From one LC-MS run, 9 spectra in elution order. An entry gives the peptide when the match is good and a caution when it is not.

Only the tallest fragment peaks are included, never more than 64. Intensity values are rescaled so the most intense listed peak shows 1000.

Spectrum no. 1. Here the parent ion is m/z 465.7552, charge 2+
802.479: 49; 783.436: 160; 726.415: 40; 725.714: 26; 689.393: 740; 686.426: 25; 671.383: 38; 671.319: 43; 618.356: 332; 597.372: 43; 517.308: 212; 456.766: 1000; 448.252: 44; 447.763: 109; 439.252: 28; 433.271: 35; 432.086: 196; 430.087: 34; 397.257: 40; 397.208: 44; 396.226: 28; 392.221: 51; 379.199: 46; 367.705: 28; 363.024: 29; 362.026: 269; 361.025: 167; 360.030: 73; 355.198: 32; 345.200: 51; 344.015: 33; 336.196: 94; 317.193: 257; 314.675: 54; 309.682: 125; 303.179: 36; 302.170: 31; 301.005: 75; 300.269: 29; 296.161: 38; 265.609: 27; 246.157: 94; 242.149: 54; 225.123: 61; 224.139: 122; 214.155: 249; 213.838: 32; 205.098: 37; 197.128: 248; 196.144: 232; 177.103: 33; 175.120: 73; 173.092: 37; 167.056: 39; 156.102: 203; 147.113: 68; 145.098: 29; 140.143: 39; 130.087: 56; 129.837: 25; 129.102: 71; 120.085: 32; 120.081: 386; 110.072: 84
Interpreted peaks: [(110.072, "immonium H"), (120.081, "immonium F"), (129.102, "y1-H2O"), (130.087, "y1-NH3"), (147.113, "y1"), (177.103, "a2"), (205.098, "b2"), (355.198, "y5-NH3^2+"), (392.221, "y6^2+"), (397.257, "y3"), (597.372, "y4"), (671.319, "b5"), (726.415, "y5"), (783.436, "y6")]
Candidate peptides:
- FGEK[+72.0211]HIK (likely)

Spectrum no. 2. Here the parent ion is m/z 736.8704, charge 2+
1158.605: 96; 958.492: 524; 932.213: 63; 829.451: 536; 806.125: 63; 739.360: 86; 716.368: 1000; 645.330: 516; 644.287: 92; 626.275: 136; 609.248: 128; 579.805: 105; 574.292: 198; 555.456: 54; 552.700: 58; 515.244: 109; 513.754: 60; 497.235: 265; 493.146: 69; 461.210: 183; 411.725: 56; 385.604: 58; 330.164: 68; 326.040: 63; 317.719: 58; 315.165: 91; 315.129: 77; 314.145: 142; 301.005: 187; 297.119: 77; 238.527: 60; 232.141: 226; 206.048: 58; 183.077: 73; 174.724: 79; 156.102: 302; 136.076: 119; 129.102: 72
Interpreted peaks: [(183.077, "b2-H2O"), (232.141, "y2"), (297.119, "b3-H2O"), (315.129, "b3"), (315.165, "int(NK[+72.0211])"), (330.164, "int(K[+72.0211]E)"), (461.210, "y4"), (497.235, "b4-H2O"), (515.244, "b4"), (574.292, "y5"), (579.805, "y10^2+"), (626.275, "b5-H2O"), (644.287, "b5"), (645.330, "y6"), (716.368, "y7"), (739.360, "b6-H2O"), (829.451, "y8"), (958.492, "y9"), (1158.605, "y10")]
Candidate peptides:
- EANK[+72.0211]EIAALNDGR (very likely)
Elemental formula: C60H101N19O24; Backbone bonds with an ion: 8 of 12; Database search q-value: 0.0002

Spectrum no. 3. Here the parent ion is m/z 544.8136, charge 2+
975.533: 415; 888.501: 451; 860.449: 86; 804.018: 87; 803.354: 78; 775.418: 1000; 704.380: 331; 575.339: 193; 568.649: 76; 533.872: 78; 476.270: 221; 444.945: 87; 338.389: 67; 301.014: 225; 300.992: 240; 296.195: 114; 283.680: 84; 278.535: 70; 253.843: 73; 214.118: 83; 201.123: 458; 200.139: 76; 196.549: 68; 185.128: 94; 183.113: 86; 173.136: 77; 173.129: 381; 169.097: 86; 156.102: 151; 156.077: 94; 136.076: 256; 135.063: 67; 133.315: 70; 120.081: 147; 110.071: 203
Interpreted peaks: [(173.129, "a2"), (183.113, "b2-H2O"), (185.128, "int(IA)"), (201.123, "b2"), (296.195, "b3-H2O"), (476.270, "y3"), (575.339, "y4"), (704.380, "y5"), (775.418, "y6"), (888.501, "y7"), (975.533, "y8")]
Candidate peptides:
- LSIAEVKEK[+72.0211] (toss-up)
- LSIAEVK[+72.0211]EK (toss-up)
Too few site-determining ions to place the modification firmly.
From protein: Glucose-6-phosphate 1-dehydrogenase (LOC113201756, A0A6J1RR48)

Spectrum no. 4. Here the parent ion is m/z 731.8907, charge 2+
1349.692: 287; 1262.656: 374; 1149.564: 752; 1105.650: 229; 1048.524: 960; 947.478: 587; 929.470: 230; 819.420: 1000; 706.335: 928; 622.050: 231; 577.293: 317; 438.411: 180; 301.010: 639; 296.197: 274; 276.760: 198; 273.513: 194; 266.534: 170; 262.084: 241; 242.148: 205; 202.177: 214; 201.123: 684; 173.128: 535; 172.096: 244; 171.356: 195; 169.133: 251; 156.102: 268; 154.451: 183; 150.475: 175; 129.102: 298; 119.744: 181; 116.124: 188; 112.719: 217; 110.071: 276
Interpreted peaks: [(173.128, "a2"), (201.123, "b2"), (242.148, "int(QL)"), (296.197, "b3-H2O"), (577.293, "y4"), (706.335, "y5"), (819.420, "y6"), (929.470, "y7-H2O"), (947.478, "y7"), (1048.524, "y8"), (1149.564, "y9"), (1262.656, "y10"), (1349.692, "y11")]
Candidate peptides:
- ISLTTQLEDTK[+58.0055]R (likely)

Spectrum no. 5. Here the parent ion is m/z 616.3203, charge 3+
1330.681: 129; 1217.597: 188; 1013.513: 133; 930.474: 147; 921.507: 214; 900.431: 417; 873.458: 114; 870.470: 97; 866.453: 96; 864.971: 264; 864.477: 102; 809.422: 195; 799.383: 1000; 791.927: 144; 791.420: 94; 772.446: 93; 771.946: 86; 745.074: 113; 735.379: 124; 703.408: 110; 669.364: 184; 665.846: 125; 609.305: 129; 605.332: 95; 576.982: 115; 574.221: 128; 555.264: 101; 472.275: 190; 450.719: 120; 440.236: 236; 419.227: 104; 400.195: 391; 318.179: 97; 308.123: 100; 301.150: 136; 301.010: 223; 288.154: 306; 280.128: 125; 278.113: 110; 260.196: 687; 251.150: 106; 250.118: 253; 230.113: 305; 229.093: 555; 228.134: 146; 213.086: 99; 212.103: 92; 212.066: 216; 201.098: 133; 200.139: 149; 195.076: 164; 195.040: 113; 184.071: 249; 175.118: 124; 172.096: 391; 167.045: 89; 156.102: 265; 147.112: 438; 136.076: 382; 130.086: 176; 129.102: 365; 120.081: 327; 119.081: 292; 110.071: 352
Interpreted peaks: [(110.071, "immonium H"), (120.081, "immonium F"), (175.118, "y1"), (213.086, "b2-H2O"), (318.179, "int(IGF)"), (400.195, "y6^2+"), (419.227, "int(GFIT)"), (440.236, "y3"), (450.719, "y7^2+"), (555.264, "y4"), (609.305, "y10^2+"), (665.846, "y11^2+"), (799.383, "y6"), (900.431, "y7"), (1013.513, "y8"), (1217.597, "y10"), (1330.681, "y11")]
Candidate peptides:
- TEAK[+86.0368]IGFITPFDHQR at M+1 (very likely)
Elemental formula: C84H128N22O25; Backbone bonds with an ion: 8 of 14; From protein: Vitellogenin-1-like (LOC113214411, A0A9C6XBK8)

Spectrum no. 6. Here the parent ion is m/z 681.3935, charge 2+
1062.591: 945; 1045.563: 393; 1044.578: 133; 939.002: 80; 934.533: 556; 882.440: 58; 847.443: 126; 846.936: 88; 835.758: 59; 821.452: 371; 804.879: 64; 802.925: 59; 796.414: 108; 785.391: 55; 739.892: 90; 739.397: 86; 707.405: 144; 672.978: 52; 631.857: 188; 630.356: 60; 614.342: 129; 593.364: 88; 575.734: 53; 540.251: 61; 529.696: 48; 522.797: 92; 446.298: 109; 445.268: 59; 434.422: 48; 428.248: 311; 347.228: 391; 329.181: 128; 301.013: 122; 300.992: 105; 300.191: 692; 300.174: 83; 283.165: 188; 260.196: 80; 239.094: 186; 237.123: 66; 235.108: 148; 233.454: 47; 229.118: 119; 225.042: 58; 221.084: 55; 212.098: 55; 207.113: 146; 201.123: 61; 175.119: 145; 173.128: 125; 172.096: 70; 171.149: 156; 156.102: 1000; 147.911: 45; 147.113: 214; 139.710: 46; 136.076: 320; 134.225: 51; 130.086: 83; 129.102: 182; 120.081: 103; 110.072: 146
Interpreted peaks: [(120.081, "immonium F"), (129.102, "y1-H2O"), (130.086, "y1-NH3"), (147.113, "y1"), (173.128, "int(SL-CO)"), (201.123, "int(SL)"), (260.196, "y2"), (283.165, "b2-NH3"), (300.191, "b2"), (329.181, "int(K[+72.0211]Q)"), (347.228, "y3"), (428.248, "b3"), (446.298, "y4"), (522.797, "y9-H2O^2+"), (593.364, "y5"), (631.857, "y10^2+"), (707.405, "y6"), (821.452, "y7"), (934.533, "y8"), (1044.578, "y9-H2O"), (1045.563, "y9-NH3"), (1062.591, "y9")]
Candidate peptides:
- VK[+72.0211]QLNNFVSLK (very likely)
Elemental formula: C62H104N16O18; Backbone bonds with an ion: 10 of 10; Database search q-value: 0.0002

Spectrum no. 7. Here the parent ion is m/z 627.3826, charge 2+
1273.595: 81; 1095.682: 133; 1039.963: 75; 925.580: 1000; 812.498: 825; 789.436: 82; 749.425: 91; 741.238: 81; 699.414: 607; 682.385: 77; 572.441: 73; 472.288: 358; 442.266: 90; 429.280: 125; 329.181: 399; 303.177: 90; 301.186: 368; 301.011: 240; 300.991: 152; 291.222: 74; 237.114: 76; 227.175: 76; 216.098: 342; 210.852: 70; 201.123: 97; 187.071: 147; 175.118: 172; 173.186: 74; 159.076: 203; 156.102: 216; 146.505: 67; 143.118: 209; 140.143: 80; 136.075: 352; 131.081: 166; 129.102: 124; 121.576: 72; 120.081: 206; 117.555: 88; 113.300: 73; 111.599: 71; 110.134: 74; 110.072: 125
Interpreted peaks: [(131.081, "a2"), (159.076, "b2"), (175.118, "y1"), (216.098, "b3"), (227.175, "int(II)"), (301.186, "a4"), (329.181, "b4"), (442.266, "b5"), (472.288, "y3"), (682.385, "y5-NH3"), (699.414, "y5"), (812.498, "y6"), (925.580, "y7"), (1095.682, "y9")]
Candidate peptides:
- SAGIIINLPK[+72.0211]R (very likely)
Elemental formula: C56H100N16O16; Backbone bonds with an ion: 7 of 10; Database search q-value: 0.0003

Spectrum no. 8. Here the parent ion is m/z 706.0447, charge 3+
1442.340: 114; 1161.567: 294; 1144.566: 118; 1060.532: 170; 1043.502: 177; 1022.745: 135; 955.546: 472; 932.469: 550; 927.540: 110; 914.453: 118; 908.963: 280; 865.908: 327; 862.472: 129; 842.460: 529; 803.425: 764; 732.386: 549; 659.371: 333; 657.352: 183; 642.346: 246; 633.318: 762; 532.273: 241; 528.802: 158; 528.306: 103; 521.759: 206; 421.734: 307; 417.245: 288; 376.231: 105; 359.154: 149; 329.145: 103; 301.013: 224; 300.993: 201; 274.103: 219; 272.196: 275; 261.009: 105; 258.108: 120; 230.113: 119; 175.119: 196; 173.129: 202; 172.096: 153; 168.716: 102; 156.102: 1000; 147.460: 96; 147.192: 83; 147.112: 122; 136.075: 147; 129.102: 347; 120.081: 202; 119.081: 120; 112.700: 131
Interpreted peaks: [(175.119, "y1"), (230.113, "int(TQ)"), (258.108, "int(QE)"), (329.145, "int(QEA)"), (359.154, "int(TQE)"), (417.245, "y3"), (421.734, "b7^2+"), (521.759, "y9-H2O^2+"), (528.802, "b9^2+"), (532.273, "y4"), (633.318, "y5"), (642.346, "b6"), (657.352, "b11^2+"), (732.386, "y6"), (803.425, "y7"), (842.460, "b7"), (914.453, "y8-H2O"), (932.469, "y8"), (955.546, "b8"), (1043.502, "y9-NH3"), (1060.532, "y9"), (1161.567, "y10")]
Candidate peptides:
- KVEGDLK[+72.0211]LTQEAVTDLER (very likely)
Elemental formula: C90H154N24O34; Backbone bonds with an ion: 11 of 17; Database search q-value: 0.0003

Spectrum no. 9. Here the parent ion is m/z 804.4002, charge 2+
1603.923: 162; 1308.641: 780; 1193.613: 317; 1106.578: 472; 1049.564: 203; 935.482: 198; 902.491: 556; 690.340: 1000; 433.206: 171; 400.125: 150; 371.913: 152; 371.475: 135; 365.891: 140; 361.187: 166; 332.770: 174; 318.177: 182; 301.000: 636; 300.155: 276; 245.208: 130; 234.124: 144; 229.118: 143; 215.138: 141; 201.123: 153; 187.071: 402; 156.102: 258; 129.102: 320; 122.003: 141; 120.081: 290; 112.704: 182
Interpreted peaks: [(120.081, "immonium F"), (129.102, "y1-H2O"), (187.071, "b2"), (201.123, "int(ID-CO)"), (229.118, "int(ID)"), (300.155, "b3"), (318.177, "y3"), (433.206, "y4"), (690.340, "y6"), (902.491, "y8"), (1049.564, "y9"), (1106.578, "y10"), (1193.613, "y11"), (1308.641, "y12")]
Candidate peptides:
- DAIDSGFVLGK[+72.0211]DGNK (likely)

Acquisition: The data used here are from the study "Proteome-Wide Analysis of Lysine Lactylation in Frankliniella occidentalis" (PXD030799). The sample under study is from Frankliniella sp. BIOUG14947-G11. Survey of lysine lactylation across the proteome of the western flower thrips, a vector of plant viruses. Whole thrips proteins were digested and lactylated peptides were enriched with an anti-lactyllysine antibody; there are no experimental groups. Conditions of this sample: material: whole insect; extract: anti-lactyllysine immunoaffinity enrichment. Enzyme: trypsin. MS instrument: Q Exactive HF | fragmentation: HCD.